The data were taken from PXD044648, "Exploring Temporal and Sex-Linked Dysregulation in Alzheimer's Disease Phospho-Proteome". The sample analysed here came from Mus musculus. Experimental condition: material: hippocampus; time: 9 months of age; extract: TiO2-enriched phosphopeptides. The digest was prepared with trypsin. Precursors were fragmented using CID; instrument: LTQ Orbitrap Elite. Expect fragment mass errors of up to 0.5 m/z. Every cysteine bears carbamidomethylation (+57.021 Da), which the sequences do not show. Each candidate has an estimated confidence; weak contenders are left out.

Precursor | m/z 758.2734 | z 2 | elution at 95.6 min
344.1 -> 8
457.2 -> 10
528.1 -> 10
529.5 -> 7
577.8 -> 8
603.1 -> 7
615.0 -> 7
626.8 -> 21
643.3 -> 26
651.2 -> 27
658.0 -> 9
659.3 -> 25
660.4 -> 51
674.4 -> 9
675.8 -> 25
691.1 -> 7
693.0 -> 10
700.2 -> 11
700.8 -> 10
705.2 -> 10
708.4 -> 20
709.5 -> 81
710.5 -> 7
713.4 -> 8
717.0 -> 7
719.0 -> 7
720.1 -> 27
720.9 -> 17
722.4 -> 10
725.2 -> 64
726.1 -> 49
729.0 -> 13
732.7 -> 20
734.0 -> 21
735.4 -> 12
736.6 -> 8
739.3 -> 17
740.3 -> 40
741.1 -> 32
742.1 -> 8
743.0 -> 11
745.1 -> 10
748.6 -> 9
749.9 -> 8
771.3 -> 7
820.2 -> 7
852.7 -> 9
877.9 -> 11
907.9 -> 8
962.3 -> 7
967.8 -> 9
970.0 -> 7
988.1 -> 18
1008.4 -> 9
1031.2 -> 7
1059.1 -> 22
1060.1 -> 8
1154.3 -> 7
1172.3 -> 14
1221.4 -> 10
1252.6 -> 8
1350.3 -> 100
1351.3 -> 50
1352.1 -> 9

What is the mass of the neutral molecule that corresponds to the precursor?
Take the m/z, subtract 1.00728, multiply what remains by 2, and you get 1514.532 Da.

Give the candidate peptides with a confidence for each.
1. VMLLADS(ph)S(ph)EDEF: confident

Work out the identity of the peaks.
1350.3 b11
709.5 prec-H3PO4++
1351.3 b11 isotope
643.3 b6
1059.1 y8
988.1 y7
1172.3 y9
457.2 b4
1221.4 b10
1008.4 b9-H3PO4
344.1 b3
1060.1 y8 isotope
970.0 y7-H2O
1154.3 y9-H2O

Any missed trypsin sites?
There are none.